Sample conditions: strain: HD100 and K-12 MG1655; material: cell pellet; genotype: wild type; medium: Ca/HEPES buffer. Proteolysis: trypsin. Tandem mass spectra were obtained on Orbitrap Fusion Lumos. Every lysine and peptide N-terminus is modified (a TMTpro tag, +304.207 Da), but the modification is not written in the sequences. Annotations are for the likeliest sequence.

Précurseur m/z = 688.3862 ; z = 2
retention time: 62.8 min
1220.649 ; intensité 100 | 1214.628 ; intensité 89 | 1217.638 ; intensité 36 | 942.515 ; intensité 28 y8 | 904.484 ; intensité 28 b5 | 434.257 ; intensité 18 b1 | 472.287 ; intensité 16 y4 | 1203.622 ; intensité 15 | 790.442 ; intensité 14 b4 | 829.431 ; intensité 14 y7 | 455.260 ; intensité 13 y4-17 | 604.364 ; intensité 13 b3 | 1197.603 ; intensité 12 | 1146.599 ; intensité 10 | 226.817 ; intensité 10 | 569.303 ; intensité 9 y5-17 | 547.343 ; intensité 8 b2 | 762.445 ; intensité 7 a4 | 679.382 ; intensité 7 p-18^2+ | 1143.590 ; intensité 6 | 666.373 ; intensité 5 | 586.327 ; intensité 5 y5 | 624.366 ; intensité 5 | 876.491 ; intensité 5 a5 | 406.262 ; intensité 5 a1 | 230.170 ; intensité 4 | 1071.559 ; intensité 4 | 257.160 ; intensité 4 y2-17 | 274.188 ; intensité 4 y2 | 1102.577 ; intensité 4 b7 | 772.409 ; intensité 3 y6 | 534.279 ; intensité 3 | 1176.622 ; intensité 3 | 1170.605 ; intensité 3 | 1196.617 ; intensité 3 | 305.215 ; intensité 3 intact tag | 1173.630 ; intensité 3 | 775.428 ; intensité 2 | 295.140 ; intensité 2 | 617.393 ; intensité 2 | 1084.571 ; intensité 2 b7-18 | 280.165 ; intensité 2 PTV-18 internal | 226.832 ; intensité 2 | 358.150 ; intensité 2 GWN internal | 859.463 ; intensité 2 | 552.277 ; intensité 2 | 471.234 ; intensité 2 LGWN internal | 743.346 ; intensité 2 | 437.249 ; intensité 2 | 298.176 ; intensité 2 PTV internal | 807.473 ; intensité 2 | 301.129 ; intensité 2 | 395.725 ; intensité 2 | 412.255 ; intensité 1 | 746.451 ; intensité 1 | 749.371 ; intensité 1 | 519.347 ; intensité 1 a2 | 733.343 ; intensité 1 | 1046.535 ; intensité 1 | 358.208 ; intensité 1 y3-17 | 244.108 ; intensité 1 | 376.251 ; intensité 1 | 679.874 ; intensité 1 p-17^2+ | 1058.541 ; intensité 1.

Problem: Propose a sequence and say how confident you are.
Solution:
#1 ELGWNPTVR (almost certain)

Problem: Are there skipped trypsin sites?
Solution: None.

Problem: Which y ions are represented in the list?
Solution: y2, y4, y5, y6, y7 and y8.

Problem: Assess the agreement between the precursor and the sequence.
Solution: -0.1 ppm, based on a calculated m/z of 688.3863.

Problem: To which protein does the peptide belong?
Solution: dTDP-glucose 4,6-dehydratase (rmlB, Q6MLY4), residues 301 to 309.